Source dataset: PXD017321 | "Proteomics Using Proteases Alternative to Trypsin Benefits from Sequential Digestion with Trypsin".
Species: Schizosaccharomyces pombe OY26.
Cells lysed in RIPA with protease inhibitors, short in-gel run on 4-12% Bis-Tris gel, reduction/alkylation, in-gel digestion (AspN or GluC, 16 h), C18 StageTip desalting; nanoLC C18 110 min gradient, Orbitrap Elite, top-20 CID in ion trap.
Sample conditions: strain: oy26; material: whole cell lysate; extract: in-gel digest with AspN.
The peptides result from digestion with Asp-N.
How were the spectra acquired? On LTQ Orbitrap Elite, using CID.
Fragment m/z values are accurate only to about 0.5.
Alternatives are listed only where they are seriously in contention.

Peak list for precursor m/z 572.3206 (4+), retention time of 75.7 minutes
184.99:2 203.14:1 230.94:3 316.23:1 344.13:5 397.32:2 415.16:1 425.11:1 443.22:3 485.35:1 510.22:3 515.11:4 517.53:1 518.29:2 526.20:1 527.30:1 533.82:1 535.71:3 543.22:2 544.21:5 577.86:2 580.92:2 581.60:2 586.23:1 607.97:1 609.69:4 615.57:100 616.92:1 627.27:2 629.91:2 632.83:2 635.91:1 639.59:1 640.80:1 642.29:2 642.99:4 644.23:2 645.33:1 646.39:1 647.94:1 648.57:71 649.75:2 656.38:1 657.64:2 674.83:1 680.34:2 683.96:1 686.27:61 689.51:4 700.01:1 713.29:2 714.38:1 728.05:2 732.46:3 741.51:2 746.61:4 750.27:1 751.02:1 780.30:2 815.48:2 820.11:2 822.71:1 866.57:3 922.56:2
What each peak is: 230.94: b2, 344.13: b3, 443.22: b4, 544.21: y15^3+, 577.86: y16^3+, 615.57: y17^3+ or b12^2+, 648.57: y18^3+, 686.27: y19^3+
Potential peptides:
1. DDLVLTAC[Carbamidomethyl]LAASRKRKGLDAI - 95%
Mods: carbamidomethylation on C8
Formula: C97H172N30O31S
Monoisotopic mass: 2285.2526 Da
Error: +0.3 ppm
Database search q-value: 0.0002
Source protein: Plasma membrane ATPase 1 (pma1, P09627)
Observed mass: 2285.253 Da